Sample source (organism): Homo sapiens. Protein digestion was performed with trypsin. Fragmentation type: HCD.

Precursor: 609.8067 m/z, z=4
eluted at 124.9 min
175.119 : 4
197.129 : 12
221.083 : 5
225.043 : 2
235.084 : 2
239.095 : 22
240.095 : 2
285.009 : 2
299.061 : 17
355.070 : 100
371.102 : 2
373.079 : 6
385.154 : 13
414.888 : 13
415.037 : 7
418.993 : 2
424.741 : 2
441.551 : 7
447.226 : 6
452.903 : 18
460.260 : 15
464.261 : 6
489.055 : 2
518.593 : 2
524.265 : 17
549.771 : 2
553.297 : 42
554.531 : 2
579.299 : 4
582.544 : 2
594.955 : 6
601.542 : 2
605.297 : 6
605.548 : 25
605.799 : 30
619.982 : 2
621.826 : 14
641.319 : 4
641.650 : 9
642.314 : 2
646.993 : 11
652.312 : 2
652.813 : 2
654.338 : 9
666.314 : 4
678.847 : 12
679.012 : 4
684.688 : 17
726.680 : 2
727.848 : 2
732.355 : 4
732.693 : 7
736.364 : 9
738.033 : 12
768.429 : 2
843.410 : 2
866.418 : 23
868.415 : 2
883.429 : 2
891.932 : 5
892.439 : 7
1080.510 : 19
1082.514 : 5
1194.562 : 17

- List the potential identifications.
  - [Gln->pyro-Glu]-QLC[Carbamidomethyl]LRPDVDNHWALRDFAAR (99%)

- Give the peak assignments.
  175.119	y1
464.261	y4
424.741	y7(2+)
460.260	y8(2+)
553.297	y9(2+)
621.826	y10(2+)
414.888	y10(3+)
678.847	y11(2+)
452.903	y11(3+)
736.364	y12(2+)
524.265	y13(3+)
843.410	y14(2+)
891.932	y15(2+)
594.955	y15(3+)
646.993	y16(3+)
684.688	y17(3+)
738.033	y18(3+)
385.154	b3
654.338	b5
866.418	b7
1080.510	b9
1194.562	b10
666.314	b11(2+)
619.982	b15(3+)
727.848	y12-NH3(2+)
883.429	y15-NH3(2+)
197.129	a2
605.297	precursor-H2O(4+)
605.548	precursor-NH3(4+)
605.799	precursor-NH3(4+) iso1
892.439	y15(2+) iso1

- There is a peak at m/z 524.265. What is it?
  m/z 524.265 = y13(3+); the last 13 residues (VDNHWALRDFAAR), charge 3+.

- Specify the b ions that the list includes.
  b3, b5, b7, b9, b10, b11 and b15.

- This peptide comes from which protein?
  Transcription initiation factor TFIID subunit 6 (TAF6, P49848), residues 316 to 335.